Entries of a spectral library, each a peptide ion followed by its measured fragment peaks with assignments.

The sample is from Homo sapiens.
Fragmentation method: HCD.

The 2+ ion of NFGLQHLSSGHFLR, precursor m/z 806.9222
	120.082 <7> [Imm-F]
	129.103 <12>
	136.076 <6>
	147.113 <7>
	175.119 <26> [y1]
	234.123 <20> [a2]
	249.098 <5>
	249.123 <6>
	262.119 <40> [b2]
	288.202 <7> [y2]
	305.134 <6>
	319.140 <48> [b3]
	323.145 <5>
	404.226 <6>
	432.225 <14> [b4]
	435.273 <6> [y3]
	527.285 <24> [y9(2+)]
	560.282 <6> [b5]
	572.330 <7> [y4]
	582.304 <14> [y10-H2O(2+)]
	582.804 <17> [y10-NH3(2+)]
	591.312 <6> [y10(2+)]
	629.354 <7> [y5]
	639.335 <5> [y11-NH3(2+)]
	647.852 <5> [y11(2+)]
	652.331 <5>
	669.340 <5>
	675.394 <5>
	676.367 <38> [y12(2+)]
	696.359 <5>
	697.345 <23> [b6]
	713.397 <20>
	716.381 <21> [y6]
	741.895 <8>
	742.398 <15>
	749.903 <26> [y13(2+)]
	754.898 <7>
	755.383 <7>
	771.747 <17>
	782.426 <6>
	789.398 <14>
	797.422 <7>
	797.910 <15> [parent-H2O(2+)]
	798.407 <45> [parent-NH3(2+)]
	803.414 <100> [y7]
	810.430 <14> [b7]
	845.501 <5>
	873.418 <6>
	915.524 <20>
	916.505 <76> [y8]
	919.436 <5>
	1032.537 <5>
	1036.513 <5>
	1053.558 <87> [y9]
	1100.646 <17>
	1164.590 <8> [y10-NH3]
	1181.622 <40> [y10]
	1183.667 <6>
	1200.688 <6>
	1201.683 <14>
	1287.722 <7>
	1288.724 <23>
	1351.730 <20> [y12]
	1438.712 <6> [b13]
Match confidence: 99%

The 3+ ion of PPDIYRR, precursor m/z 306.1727
	175.120 <10> [y1]
	185.093 <1> [internal PD-CO]
	213.088 <5> [internal PD]
	213.994 <6>
	230.013 <3>
	232.005 <3>
	242.001 <1>
	255.021 <3>
	264.982 <20>
	273.822 <3> [y6(3+)]
	284.011 <10>
	304.189 <41> [y4(2+)]
	361.703 <6> [y5(2+)]
	401.715 <8> [y6-NH3(2+)]
	410.229 <100> [y6(2+)]
	410.675 <1>
	451.274 <2>
	477.259 <4> [y3-NH3]
	494.289 <1> [y3]
	590.347 <3> [y4-NH3]
	645.343 <1> [internal PDIYR]
	662.363 <1>
	663.357 <4>
	705.374 <5> [y5-NH3]
	722.402 <3> [y5]
Match confidence: 99%